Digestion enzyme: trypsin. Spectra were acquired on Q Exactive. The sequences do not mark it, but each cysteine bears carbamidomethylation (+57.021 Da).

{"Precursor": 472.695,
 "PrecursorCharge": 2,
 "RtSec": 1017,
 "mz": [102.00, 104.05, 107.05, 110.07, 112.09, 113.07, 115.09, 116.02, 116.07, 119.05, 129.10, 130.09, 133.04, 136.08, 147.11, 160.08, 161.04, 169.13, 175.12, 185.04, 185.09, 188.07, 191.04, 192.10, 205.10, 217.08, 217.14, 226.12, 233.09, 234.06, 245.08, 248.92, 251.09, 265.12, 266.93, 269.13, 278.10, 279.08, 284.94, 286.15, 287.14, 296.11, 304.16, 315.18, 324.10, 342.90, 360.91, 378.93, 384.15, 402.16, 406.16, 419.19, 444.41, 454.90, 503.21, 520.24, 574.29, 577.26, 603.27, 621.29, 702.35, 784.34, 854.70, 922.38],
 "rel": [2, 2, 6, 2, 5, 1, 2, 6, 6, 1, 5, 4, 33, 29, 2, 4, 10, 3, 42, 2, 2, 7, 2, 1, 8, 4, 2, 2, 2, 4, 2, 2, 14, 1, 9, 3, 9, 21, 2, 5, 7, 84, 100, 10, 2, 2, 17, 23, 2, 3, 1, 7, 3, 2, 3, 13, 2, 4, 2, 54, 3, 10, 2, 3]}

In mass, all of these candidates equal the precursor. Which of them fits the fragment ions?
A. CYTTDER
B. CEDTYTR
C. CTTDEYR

CYTTDER, option A. Matched b and y ions by option: 7 for A, 2 for B and 2 for C.

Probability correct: 0.99
Matched peaks: 112.09 imm R-NH3, 133.04 a1, 136.08 imm Y, 175.12 y1, 217.08 internal TD, 245.08 internal DE, 265.12 internal YT, 286.15 y2-H2O, 287.14 y2-NH3, 296.11 a2, 304.16 y2, 324.10 b2, 402.16 y3-NH3, 419.19 y3, 503.21 y4-NH3, 520.24 y4, 603.27 y5-H2O, 621.29 y5, 784.34 y6